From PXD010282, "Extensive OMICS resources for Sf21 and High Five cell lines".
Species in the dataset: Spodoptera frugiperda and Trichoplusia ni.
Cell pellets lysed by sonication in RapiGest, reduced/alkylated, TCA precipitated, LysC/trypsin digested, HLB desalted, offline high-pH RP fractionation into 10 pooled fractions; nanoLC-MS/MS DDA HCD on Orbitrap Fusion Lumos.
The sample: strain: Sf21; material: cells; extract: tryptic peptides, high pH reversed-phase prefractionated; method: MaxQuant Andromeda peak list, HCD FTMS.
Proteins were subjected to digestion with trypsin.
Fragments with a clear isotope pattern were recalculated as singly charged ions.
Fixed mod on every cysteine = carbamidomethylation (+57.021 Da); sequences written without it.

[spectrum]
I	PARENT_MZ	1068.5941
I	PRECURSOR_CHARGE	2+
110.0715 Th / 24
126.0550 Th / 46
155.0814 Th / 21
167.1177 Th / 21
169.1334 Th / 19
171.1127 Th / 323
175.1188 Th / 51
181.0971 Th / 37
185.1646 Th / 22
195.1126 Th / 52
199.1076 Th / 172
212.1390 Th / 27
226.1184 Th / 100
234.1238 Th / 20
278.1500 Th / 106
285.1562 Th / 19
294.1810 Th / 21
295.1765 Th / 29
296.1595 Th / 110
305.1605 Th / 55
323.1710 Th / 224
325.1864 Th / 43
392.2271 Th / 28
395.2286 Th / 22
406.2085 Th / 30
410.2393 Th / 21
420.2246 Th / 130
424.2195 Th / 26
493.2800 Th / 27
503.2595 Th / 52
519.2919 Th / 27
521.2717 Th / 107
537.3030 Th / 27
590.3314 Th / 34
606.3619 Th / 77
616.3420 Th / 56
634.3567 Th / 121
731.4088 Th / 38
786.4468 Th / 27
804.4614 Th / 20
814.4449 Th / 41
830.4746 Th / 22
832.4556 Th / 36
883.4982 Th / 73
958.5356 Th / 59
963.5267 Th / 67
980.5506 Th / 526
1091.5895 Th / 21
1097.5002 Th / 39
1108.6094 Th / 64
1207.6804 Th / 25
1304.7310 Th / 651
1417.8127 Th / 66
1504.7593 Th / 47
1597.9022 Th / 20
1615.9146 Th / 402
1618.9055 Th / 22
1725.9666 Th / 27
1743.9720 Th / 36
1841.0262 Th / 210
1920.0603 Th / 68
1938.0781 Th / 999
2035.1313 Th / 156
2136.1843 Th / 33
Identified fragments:
- y1 +R, 175.12
- y7, 786.45
- y8 +P, 883.50
- y9 +P, 980.55
- y10 +Q, 1108.61
- y11 +V, 1207.68
- y12 +P, 1304.73
- y13 +L, 1417.81
- y15 +PT, 1615.91
- y16 +Q, 1743.97
- y17 +P, 1841.03
- y18 +P, 1938.08
- y19 +P, 2035.13
- b2 +TP, 199.11
- b3 +P, 296.16
- b5 +PQ, 521.27
- b8 +PTL, 832.46
- y9-NH3, 963.53
- y10-NH3, 1091.59
- y15-H2O, 1597.90
- y16-H2O, 1725.97
- y18-H2O, 1920.06
- b2-H2O, 181.10
- b3-H2O, 278.15
- b5-H2O, 503.26
- b8-H2O, 814.44
- a2, 171.11
- a5, 493.28
- a8, 804.46
- parent, 2136.18
- int. PP-CO, 167.12
- int. PP, 195.11
- int. PQ, 226.12
- int. PPQ, 323.17
- int. PVQ, 325.19
- int. PPPN, 406.21
- int. PPPQ, 420.22
- int. PQPT, 424.22
- int. PVQPP, 519.29
- int. PQPTL, 537.30
- int. PVQPPP, 616.34
- int. PPQPTL, 634.36
Best match: TPPPQPTLPVQPPPNVSTLR
Certainty: 99%
Calculated monoisotopic mass: 2135.1739 Da | Error: -0.1 ppm | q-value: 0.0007 | Neutral mass: 2135.174 Da | Residues whose order the peaks leave open: P6-T7, P14-L19